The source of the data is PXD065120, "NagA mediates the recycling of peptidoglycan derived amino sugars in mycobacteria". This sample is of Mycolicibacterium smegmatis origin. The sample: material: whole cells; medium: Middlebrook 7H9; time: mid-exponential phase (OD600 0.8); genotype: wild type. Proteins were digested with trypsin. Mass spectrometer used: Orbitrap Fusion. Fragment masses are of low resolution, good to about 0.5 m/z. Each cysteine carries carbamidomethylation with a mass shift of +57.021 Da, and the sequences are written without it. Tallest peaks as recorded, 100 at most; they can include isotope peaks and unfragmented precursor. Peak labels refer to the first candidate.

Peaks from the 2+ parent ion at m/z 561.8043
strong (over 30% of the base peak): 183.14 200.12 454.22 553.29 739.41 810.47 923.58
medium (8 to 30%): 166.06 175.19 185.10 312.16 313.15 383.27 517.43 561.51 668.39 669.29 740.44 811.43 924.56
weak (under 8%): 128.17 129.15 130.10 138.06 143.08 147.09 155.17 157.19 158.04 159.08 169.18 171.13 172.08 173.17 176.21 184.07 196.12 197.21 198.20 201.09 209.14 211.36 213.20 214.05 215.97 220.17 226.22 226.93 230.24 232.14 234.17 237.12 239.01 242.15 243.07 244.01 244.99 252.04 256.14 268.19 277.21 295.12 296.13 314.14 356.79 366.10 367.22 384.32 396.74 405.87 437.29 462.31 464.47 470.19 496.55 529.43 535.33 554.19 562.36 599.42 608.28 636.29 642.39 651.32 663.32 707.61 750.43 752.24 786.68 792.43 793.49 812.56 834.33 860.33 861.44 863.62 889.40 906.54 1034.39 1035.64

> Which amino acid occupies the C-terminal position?
R = arginine.

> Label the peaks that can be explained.
m/z 200.12: b2
m/z 923.58: y9
m/z 810.47: y8
m/z 739.41: y7
m/z 183.14: b2-NH3
m/z 454.22: y4
m/z 668.39: y6
m/z 313.15: b3
m/z 924.56: y9 M+1
m/z 175.19: y1
m/z 740.44: b8
m/z 312.16: y2
m/z 383.27: y3
m/z 517.43: y10-H2O^2+
m/z 367.22: b4-NH3
m/z 157.19: y1-H2O
m/z 296.13: b3-NH3
m/z 906.54: y9-NH3
m/z 172.08: a2
m/z 462.31: y9^2+
m/z 535.33: y5-H2O
m/z 277.21: y5^2+
m/z 792.43: y8-H2O

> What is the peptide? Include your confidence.
AQLAADVAAHR (confidence 99%)

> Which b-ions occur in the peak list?
b2, b3 and b8.

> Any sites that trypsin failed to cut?
Missed sites: 0.

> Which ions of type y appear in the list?
y1, y2, y3, y4, y5, y6, y7, y8 and y9.